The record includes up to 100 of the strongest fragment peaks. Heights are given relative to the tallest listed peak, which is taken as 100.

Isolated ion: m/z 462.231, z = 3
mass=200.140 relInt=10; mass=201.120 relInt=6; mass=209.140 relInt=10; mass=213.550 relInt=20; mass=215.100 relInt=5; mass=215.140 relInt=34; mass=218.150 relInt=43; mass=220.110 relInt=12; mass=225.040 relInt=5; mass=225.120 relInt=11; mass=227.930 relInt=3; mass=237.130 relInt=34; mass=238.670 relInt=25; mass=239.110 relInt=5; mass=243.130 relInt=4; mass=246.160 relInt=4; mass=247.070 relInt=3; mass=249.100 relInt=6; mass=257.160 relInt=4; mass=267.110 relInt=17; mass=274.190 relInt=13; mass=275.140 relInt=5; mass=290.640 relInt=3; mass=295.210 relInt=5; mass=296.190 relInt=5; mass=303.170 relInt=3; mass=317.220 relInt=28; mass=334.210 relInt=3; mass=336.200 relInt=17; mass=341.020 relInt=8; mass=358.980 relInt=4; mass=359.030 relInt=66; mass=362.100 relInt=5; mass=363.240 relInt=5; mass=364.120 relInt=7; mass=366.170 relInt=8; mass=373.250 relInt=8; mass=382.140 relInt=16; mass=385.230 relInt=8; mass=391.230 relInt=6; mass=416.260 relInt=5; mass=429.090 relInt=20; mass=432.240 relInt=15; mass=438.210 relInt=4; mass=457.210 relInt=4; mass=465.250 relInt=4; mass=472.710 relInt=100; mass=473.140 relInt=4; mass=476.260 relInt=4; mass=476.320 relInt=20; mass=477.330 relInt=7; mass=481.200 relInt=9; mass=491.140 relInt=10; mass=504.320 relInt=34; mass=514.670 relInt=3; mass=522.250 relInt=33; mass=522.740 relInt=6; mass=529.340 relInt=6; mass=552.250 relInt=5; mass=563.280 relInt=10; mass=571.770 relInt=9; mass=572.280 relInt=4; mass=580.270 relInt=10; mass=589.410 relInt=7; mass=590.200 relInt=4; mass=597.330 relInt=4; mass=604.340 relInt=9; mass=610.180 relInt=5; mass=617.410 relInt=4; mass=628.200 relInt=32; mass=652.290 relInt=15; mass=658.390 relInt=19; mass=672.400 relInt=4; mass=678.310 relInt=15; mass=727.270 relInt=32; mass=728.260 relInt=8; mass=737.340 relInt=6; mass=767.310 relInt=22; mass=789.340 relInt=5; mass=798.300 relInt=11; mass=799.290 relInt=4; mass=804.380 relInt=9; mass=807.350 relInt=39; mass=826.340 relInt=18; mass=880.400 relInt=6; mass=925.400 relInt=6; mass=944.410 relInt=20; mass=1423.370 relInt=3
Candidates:
* ELVVHEDMDVAK: secure
Chemical formula: C59H97N15O21S | Monoisotopic mass: 1383.6704 Da | Matched intensity: 39% | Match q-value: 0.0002
Explained peaks:
y2-H2O+ 200.140
y2-NH3+ 201.120
a2+ 215.140
y2+ 218.150
b2-H2O+ 225.120
b2+ 243.130
y3+ 317.220
internal VVH 336.200
internal DMD 362.100
y4+ 432.240
y8++ 472.710
internal VHED 481.200
internal EDMD 491.140
y9++ 522.250
y5+ 563.280
y10++ 571.770
y6+ 678.310
y7-H2O+ 789.340
b7-H2O+ 804.380
y7+ 807.350
y8+ 944.410

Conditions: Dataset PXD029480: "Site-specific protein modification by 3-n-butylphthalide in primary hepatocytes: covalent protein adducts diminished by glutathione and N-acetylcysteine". The analysed material came from Rattus norvegicus. Protease for the digest: trypsin. The spectra were recorded on Q Exactive HF-X.